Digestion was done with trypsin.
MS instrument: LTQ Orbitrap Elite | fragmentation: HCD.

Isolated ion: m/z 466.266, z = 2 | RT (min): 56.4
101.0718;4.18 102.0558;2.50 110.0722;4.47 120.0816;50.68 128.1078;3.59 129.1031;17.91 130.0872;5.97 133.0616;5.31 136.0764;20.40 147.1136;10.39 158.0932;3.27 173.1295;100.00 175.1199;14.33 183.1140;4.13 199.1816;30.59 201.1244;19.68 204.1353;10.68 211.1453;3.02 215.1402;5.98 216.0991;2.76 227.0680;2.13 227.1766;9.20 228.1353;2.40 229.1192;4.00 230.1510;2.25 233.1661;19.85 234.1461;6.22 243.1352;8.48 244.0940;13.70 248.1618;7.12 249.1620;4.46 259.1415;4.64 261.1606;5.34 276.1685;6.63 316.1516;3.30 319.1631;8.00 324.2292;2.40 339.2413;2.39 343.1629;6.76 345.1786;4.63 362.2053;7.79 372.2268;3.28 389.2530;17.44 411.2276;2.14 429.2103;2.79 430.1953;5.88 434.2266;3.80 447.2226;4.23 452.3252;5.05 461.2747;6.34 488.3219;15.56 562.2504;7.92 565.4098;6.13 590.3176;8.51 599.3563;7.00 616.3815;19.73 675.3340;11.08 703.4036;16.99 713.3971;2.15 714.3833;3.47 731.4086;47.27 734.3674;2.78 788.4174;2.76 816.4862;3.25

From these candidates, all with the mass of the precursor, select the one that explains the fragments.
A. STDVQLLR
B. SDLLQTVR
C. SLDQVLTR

C: SLDQVLTR. Per candidate, the matched b and y ions number 2 for A, 3 for B and 8 for C.

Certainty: 0.99
Fragment ions: 101.0718 imm Q | 158.0932 y1-NH3 | 173.1295 a2 | 175.1199 y1 | 183.1140 b2-H2O | 201.1244 b2 | 215.1402 int(LT) | 216.0991 int(DQ-CO) | 228.1353 int(QV) | 229.1192 int(LD) | 244.0940 int(DQ) | 259.1415 y2-NH3 | 276.1685 y2 | 316.1516 b3 | 343.1629 int(DQV) | 372.2268 y3-NH3 | 389.2530 y3 | 488.3219 y4 | 599.3563 y5-NH3 | 616.3815 y5 | 713.3971 y6-H2O | 714.3833 y6-NH3 | 731.4086 y6
Likely also present: IIIEVNTK, charge 2, m/z 465.29; its peaks: 147.1136 y1 | 227.1766 b2 | 248.1618 y2 | 362.2053 y3 | 461.2747 y4 | 590.3176 y5 | 703.4036 y6 | 816.4862 y7